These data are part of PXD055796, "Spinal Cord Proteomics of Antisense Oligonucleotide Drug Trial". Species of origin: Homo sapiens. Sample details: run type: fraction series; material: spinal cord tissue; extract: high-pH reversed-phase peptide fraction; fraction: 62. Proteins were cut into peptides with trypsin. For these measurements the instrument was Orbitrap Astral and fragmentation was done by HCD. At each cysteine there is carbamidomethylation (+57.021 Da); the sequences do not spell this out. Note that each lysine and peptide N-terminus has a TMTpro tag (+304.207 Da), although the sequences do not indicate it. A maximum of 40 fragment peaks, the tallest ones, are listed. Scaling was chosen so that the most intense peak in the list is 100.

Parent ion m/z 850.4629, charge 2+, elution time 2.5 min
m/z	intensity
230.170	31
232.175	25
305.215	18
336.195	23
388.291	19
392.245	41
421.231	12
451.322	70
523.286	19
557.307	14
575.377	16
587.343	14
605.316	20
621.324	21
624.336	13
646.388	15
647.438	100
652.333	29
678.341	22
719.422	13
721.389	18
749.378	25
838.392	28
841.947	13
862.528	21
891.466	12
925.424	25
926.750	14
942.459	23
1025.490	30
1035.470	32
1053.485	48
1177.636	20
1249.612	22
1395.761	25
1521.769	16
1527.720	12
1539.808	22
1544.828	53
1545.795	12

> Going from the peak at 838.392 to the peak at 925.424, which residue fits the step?
The spacing of 87.032 matches serine (S), whose residue mass is 87.032.

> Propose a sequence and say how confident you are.
1) SMEGESQPVK	high

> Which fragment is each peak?
647.438 y3 | 451.322 y1 | 1053.485 b7 | 392.245 b1 | 1035.470 b7-18 | 1025.490 a7 | 652.333 b3 | 838.392 b5 | 925.424 b6 | 1249.612 b9 | 862.528 y5 | 1177.636 y8 | 523.286 b2 | 305.215 whole tag | 624.336 a3 | 841.947 p-17^2+

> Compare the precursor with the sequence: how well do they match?
The error is +0.3 ppm, given a calculated m/z of 850.4627.

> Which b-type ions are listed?
b1, b2, b3, b5, b6, b7 and b9.

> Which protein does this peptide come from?
Clathrin heavy chain 1 (CLTC, Q00610), residues 131 to 140.